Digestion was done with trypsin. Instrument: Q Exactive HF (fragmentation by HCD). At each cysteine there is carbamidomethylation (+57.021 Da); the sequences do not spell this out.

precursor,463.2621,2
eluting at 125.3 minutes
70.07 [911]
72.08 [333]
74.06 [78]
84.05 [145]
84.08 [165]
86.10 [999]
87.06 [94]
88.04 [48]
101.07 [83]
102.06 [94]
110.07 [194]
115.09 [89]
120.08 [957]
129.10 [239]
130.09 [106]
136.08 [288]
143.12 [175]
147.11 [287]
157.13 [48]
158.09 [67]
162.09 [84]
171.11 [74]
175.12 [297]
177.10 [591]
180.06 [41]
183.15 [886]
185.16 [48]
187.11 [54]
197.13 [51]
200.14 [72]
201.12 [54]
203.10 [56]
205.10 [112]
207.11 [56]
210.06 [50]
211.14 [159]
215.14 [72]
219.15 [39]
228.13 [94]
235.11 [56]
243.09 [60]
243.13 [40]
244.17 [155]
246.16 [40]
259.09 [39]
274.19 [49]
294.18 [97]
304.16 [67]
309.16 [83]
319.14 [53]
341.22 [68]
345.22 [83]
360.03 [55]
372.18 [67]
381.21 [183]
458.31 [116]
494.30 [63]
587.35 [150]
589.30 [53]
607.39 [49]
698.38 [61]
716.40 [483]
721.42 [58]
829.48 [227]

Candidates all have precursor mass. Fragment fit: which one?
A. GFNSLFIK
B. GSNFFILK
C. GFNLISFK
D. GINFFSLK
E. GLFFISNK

C; GFNLISFK.

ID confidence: 99%
Matched peaks: 84.08 is immonium K-17; 86.10 is immonium L/I; 87.06 is immonium N; 120.08 is immonium F; 129.10 is y(1)-18; 130.09 is y(1)-17; 147.11 is y(1); 177.10 is a(2); 205.10 is b(2); 294.18 is y(2); 319.14 is b(3); 341.22 is int NLI; 381.21 is y(3); 494.30 is y(4); 607.39 is y(5); 721.42 is y(6)